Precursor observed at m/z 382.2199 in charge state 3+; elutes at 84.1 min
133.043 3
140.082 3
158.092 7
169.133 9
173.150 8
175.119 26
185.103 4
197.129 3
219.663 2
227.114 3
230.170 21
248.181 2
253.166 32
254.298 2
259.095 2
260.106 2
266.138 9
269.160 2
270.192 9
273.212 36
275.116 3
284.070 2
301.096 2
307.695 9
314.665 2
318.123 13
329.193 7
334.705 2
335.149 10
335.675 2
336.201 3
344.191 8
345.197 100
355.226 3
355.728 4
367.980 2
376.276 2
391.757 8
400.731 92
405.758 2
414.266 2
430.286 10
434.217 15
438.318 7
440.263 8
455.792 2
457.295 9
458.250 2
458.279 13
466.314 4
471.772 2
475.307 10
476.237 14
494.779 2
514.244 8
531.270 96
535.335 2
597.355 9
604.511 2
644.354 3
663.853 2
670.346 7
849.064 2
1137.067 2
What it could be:
- [TMT6plex]-DIRPVC[Carbamidomethyl]R (prob. 0.99)
Modified residues: a TMT 6/10/11-plex tag on the N-terminus and carbamidomethylation on C6
Chemical formula: C45[13C]4H86N15[15N]O13S
Monoisotopic mass: 1143.6386 Da
Precursor mass error: -0.6 ppm
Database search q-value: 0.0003
Protein: ATP-dependent RNA helicase DDX39A (DDX39A, O00148)
Organism: Homo sapiens
Order not fixed by the main ion series: none
Annotated peaks:
  345.197 b1
  531.270 y4
  400.731 y6^2+
  175.119 y1
  230.170 tag ion
  434.217 y3
  318.123 y2-NH3
  458.279 b2
  430.286 a2
  335.149 y2
  266.138 y4^2+
  270.192 int. IR
  169.133 int. PV-CO
  597.355 b3-NH3
  307.695 b3^2+
  344.191 y5^2+
  514.244 y4-NH3
  158.092 y1-NH3
  670.346 y5-NH3
  466.314 int. IRPV
  197.129 int. PV
  133.043 immonium C(cam)
  335.675 y5-NH3^2+
  260.106 int. VC[Carbamidomethyl]
  405.758 b5^2+

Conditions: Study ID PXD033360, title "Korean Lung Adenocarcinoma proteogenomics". The sample was taken from Homo sapiens. The sample: material: lung tissue; clinical group: never-smoker lung adenocarcinoma without EGFR or ALK alteration; extract: tryptic peptides, high-pH reversed-phase fraction, global proteome; fraction: 15. Protease for the digest: trypsin. How were the spectra acquired? On Q Exactive, using HCD.